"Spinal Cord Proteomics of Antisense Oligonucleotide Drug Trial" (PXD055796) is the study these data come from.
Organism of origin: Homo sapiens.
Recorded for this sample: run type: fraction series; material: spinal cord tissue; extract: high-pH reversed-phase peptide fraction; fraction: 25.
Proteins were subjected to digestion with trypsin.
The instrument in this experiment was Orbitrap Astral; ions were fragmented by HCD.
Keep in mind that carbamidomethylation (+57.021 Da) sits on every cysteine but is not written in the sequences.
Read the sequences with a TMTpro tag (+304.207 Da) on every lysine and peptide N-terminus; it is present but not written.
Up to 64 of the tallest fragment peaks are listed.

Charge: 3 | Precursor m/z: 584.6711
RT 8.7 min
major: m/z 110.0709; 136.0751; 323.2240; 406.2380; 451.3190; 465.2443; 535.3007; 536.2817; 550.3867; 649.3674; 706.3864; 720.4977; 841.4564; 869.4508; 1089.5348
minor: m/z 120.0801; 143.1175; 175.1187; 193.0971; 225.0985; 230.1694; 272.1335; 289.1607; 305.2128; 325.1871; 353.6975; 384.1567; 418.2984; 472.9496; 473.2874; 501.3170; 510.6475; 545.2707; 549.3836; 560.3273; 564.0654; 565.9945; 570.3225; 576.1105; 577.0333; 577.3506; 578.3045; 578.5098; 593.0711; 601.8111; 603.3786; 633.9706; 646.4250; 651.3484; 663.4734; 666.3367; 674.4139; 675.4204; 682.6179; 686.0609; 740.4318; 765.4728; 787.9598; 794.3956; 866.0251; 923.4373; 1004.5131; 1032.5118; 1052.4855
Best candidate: CALGYYGIVK
Estimated confidence: 0.99
Chemical formula: C69[13C]14H132N14[15N]4O20S
Intensity explained: 56%
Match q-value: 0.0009
Organism: Homo sapiens
Residues whose order the peaks leave open: none
Fragment ions: {"y1": 451.3190, "y2": 550.3867, "y3": 663.4734, "y4": 720.4977, "b1": 465.2443, "b2": 536.2817, "b3": 649.3674, "b4": 706.3864, "b5": 869.4508, "b6": 1032.5118, "b7": 1089.5348, "a5": 841.4564, "a6": 1004.5131, "internal GYY": 384.1567, "immonium Y": 136.0751, "intact tag": 305.2128}